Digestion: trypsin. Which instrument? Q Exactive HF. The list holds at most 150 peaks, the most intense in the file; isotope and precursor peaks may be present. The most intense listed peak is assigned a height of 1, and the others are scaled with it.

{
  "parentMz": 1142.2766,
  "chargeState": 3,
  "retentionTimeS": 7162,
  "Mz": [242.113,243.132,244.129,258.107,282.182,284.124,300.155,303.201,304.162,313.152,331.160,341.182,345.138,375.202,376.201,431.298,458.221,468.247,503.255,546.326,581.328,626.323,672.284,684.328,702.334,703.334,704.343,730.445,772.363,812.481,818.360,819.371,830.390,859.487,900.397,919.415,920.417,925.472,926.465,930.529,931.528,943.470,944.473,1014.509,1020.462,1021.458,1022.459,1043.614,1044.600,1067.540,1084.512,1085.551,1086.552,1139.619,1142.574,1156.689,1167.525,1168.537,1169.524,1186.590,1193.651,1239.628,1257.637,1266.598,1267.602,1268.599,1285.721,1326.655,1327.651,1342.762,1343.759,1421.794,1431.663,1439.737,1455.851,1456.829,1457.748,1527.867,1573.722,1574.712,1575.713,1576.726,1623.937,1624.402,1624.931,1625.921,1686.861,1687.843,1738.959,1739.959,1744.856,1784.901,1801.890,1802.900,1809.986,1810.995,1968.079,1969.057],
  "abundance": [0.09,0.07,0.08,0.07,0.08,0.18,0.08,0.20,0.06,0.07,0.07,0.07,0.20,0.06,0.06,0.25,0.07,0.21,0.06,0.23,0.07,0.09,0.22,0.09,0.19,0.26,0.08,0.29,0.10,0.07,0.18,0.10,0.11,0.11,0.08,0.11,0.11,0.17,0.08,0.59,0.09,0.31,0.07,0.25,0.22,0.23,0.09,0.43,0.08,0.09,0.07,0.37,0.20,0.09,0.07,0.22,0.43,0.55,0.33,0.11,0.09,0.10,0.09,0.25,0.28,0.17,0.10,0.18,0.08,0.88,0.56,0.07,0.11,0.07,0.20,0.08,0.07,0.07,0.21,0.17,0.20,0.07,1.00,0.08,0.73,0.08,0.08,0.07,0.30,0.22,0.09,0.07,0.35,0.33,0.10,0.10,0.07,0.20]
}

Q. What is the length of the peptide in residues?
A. Length: 34 residues.

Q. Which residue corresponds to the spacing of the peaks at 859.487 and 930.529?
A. Between the peaks lies a gap of 71.042, matching alanine (A), for which the residue mass is 71.037.

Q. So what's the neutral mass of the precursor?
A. 3423.808 Da = 3 × (m/z − 1.00728).

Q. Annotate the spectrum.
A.
m/z 303.20: y3+
m/z 431.30: y4+
m/z 546.33: y5+
m/z 730.45: y7+
m/z 859.49: y8+
m/z 930.53: y9+
m/z 1043.61: y10+
m/z 1156.69: y11+
m/z 1285.72: y12+
m/z 1342.76: y13+
m/z 1455.85: y14+
m/z 1623.94: y16+
m/z 812.48: y16++
m/z 1738.96: y17+
m/z 1809.99: y18+
m/z 1968.08: y20+
m/z 243.13: b2+
m/z 702.33: b6+
m/z 830.39: b7+
m/z 943.47: b8+
m/z 1014.51: b9+
m/z 1085.55: b10+
m/z 1186.59: b11+
m/z 1257.64: b12+
m/z 1457.75: b14+
m/z 1686.86: b17+
m/z 1801.89: b18+
m/z 684.33: b6-H2O+
m/z 925.47: b8-H2O+
m/z 1067.54: b10-H2O+
m/z 1239.63: b12-H2O+
m/z 1326.66: b13-H2O+
m/z 1439.74: b14-H2O+
m/z 244.13: internal DK
m/z 258.11: internal EQ
m/z 282.18: internal PAI
m/z 284.12: internal ADP
m/z 300.16: internal IGE
m/z 313.15: internal DSK-H2O
m/z 331.16: internal DSK
m/z 345.14: internal SAAD
m/z 468.25: internal PAIGE
m/z 581.33: internal PAIGEL
m/z 931.53: y9+ iso1
m/z 944.47: b8+ iso1
m/z 1086.55: b10+ iso1
m/z 1327.65: b13-H2O+ iso1
m/z 1343.76: y13+ iso1
m/z 1624.93: y16+ iso1
m/z 1625.92: y16+ iso2
m/z 1739.96: y17+ iso1
m/z 1802.90: b18+ iso1
m/z 1811.00: y18+ iso1

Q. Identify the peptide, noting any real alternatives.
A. EIDSKEQIAATASISAADPAIGELIAEAIDKVGK
P(correct): 85%
Competing matches: EVESKEQIAATASISAADPAIGELIAEAIDKVGK (15%)

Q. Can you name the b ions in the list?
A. b2, b6, b7, b8, b9, b10, b11, b12, b14, b17 and b18.

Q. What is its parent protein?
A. Chaperonin GroEL (groL1, A0A4Y4B5C9, Microbacterium maritypicum), residues 136 to 169; number of other genes with the same peptide: 1.